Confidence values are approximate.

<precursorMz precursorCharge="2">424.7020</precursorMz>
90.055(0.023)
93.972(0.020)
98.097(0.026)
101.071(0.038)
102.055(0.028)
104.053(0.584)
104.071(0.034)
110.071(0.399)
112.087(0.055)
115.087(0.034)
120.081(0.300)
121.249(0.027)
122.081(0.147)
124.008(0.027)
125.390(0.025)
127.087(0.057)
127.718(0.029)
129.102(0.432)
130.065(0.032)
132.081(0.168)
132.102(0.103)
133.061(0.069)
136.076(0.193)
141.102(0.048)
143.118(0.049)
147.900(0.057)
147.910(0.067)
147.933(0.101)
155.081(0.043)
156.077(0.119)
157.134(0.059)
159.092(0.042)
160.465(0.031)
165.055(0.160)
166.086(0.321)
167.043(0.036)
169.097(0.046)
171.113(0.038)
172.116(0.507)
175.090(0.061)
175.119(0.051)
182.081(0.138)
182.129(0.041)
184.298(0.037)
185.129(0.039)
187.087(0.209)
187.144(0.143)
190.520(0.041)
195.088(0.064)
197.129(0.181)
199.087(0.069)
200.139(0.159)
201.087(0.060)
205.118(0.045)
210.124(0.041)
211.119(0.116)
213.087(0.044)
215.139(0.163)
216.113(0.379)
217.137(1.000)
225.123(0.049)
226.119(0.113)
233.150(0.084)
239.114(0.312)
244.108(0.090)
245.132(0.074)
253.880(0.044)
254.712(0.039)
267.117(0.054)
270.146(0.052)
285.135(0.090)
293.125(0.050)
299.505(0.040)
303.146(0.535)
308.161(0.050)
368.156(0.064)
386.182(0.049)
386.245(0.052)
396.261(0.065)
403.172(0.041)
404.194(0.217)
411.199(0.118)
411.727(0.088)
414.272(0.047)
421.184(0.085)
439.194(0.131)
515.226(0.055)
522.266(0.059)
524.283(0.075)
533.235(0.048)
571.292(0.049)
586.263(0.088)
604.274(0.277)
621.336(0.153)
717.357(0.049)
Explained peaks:
ion	m/z
imm E	102.055
imm M	104.053
imm H	110.071
imm F	120.081
y1	166.086
a2	217.137
b2	245.132
y2-H2O	285.135
y2	303.146
ETH internal	368.156
y3-H2O	386.182
y3	404.194
AETH internal	439.194
y4-H2O	515.226
y4	533.235
y5-H2O	586.263
y5	604.274
y6	717.357
Proposed peptides: {"MLAETHF": "99%"}
Modified residues: none; Chemical formula: C38H57N9O11S; Theoretical neutral mass: 847.3898 Da; Share of listed intensity explained: 39%; Protein's organism: Caenorhabditis elegans; Neutral mass: 847.389 Da; Specificity: one end was not made by the enzyme; Residues the ladder does not order: none

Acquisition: Species: Caenorhabditis elegans. Protein digestion was performed with chymotrypsin.